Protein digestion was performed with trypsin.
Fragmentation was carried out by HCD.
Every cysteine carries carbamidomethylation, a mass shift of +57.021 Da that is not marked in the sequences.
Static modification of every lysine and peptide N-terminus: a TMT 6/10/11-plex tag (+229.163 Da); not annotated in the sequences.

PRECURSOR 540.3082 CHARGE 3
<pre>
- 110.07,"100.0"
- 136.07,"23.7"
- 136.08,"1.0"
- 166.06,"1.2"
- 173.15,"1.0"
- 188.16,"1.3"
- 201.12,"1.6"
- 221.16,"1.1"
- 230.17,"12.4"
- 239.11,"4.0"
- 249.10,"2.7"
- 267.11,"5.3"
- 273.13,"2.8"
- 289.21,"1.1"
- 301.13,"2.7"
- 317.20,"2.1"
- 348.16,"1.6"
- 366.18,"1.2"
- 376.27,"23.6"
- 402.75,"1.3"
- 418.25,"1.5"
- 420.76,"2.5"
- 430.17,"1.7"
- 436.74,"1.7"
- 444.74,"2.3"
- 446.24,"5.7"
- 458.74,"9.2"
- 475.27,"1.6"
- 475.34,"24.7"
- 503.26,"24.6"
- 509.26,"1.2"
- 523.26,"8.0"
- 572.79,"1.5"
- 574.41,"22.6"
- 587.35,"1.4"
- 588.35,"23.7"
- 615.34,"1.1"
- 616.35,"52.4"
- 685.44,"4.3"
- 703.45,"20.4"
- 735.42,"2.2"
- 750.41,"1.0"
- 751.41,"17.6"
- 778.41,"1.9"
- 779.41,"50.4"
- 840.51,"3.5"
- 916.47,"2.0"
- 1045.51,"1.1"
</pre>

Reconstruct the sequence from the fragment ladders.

Charge 3+ and m/z 540.3082 put the neutral mass of the precursor at 1617.903 Da.

Beginning at water plus a proton (19.018), read the y ions from the C-terminus:
y1 376.27: +357.25 = K(+229.16)
y2 475.34: +99.07 = V
y3 574.41: +99.07 = V
y4 703.45: +129.04 = E
y5 840.51: +137.06 = H
From the last y ion to the whole peptide (MH+): 778.40 = an unassigned stretch

The b series goes from the N-terminus, and its starting value is a proton (1.007):
b1 317.20: +316.19 = S with the terminal +229.16
b2 446.24: +129.04 = E
b3 503.26: +57.02 = G
b4 616.35: +113.09 = L/I
b5 779.41: +163.06 = Y
b6 916.47: +137.06 = H
b7 1045.51: +129.04 = E
From the last b ion up to MH+ less water: 555.39 = an unassigned stretch

Assigned peptide SEGLYHEVVK, theoretical mass 1617.913 Da. The steps do not tell L from I, so the letters chosen there are not shown by the ladders.

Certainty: very strong
Assignments:
Imm-H: 110.07
b(4): 616.35
b(5): 779.41
y(2): 475.34
b(3): 503.26
Imm-Y: 136.07
a(4): 588.35
y(1): 376.27
y(3): 574.41
y(4): 703.45
a(5): 751.41
tag ion: 230.17
b(6)(2+): 458.74
b(7)(2+): 523.26
b(2): 446.24
int(HE): 267.11
y(4)-H2O: 685.44
int(HE-CO): 239.11
y(5): 840.51
int(YH-CO): 273.13
int(YH): 301.13
int(HE-H2O): 249.10
y(5)(2+): 420.76
b(1): 317.20
b(6): 916.47
int(YHE): 430.17
a(3): 475.27
int(HEV-H2O): 348.16
a(2): 418.25
b(8)(2+): 572.79
int(HEV): 366.18
a(1): 289.21
b(7): 1045.51